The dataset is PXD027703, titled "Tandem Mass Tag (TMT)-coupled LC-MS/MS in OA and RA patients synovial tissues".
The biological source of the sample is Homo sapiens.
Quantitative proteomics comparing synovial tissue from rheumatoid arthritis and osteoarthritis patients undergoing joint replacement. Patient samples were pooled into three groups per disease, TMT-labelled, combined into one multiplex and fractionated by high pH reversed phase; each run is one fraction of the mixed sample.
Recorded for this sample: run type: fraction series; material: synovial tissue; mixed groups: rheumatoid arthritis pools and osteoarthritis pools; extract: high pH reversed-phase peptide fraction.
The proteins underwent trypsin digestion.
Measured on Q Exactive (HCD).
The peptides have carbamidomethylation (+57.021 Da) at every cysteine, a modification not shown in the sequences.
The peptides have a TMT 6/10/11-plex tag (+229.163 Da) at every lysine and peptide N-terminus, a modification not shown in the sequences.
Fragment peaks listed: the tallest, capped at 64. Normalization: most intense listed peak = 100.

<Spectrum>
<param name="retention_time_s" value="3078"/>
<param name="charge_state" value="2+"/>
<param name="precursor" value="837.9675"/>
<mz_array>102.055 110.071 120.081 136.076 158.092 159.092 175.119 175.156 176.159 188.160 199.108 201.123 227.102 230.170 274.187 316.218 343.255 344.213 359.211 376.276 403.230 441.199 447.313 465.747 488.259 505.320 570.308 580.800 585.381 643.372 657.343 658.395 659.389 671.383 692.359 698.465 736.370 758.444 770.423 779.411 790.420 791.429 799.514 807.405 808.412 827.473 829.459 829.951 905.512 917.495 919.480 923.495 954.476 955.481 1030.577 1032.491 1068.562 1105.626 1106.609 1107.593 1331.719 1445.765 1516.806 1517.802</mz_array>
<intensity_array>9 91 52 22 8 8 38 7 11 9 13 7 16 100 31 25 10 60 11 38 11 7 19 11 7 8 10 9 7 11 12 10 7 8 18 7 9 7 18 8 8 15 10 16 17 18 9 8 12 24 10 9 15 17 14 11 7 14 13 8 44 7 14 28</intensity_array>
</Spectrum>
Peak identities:
mz,ion
175.119,y1
274.187,y2
403.230,y3
758.444,y6
905.512,y7
1105.626,y9
1331.719,y11
344.213,b1
570.308,b3
657.343,b4
770.423,b5
917.495,b6
1030.577,b7
158.092,y1-NH3
316.218,a1
829.459,prec-NH3++
102.055,immonium E
120.081,immonium F
230.170,intact tag
ID: NPESLFLLEEVR
Est. probability: 99%
Calculated monoisotopic mass: 1673.9191 Da
Intensity explained: 45%
Bond coverage: 9 of 11
Neutral mass: 1673.920 Da
Residues whose order the peaks leave open: P2-E3, L8-E9